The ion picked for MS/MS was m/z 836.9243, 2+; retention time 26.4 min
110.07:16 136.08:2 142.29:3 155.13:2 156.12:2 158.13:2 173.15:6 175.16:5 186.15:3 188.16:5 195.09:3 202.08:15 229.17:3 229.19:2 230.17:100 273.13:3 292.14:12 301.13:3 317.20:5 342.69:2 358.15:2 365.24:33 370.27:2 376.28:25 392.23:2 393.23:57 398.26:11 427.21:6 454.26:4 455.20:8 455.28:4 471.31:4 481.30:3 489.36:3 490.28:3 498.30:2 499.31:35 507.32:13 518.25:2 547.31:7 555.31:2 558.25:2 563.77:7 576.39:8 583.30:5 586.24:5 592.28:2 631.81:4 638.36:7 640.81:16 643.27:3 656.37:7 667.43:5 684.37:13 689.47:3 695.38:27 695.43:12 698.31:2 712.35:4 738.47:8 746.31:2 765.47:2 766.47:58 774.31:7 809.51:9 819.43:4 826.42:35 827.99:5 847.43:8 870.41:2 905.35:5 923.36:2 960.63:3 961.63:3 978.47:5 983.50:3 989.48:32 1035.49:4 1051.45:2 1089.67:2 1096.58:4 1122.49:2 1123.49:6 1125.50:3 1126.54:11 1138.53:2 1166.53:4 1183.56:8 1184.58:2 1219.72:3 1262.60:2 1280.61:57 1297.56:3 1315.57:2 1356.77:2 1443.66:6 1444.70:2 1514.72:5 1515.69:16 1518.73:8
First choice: [+229.1629]-YPGHYMGMMK[+229.1629]
Est. probability: 99%
PTMs: a TMT 6/10/11-plex tag on the N-terminus and a TMT 6/10/11-plex tag on K10
Calculated mass: 1671.8341 Da
Error: -0.0 ppm
Intensity explained: 61%
Order not shown by the fragments: none
Matched peaks:
376.28,y1
507.32,y2
638.36,y3
695.38,y4
826.42,y5
989.48,y6
1126.54,y7
563.77,y7 2+
1183.56,y8
592.28,y8 2+
1280.61,y9
640.81,y9 2+
393.23,b1
490.28,b2
547.31,b3
684.37,b4
847.43,b5
978.47,b6
1035.49,b7
518.25,b7 2+
1166.53,b8
1297.56,b9
365.24,a1
656.37,a4
819.43,a5
1138.53,a8
195.09,internal GH
273.13,internal HY-CO
292.14,internal PGH
301.13,internal HY
358.15,internal GHY
455.20,internal PGHY
586.24,internal PGHYM
643.27,internal PGHYMG
110.07,imm H
136.08,imm Y
230.17,intact tag

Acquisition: Sample organism: Chryseobacterium sp. P567. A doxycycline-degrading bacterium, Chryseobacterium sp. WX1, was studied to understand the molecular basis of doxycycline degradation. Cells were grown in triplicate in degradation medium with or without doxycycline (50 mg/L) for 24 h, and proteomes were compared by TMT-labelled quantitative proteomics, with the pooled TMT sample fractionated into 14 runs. Conditions of this sample: strain: WX1; material: cells; time: 24 h; medium: doxycycline degradation medium. Digestion enzyme: trypsin. Instrument: Orbitrap Exploris 480; fragmentation: HCD.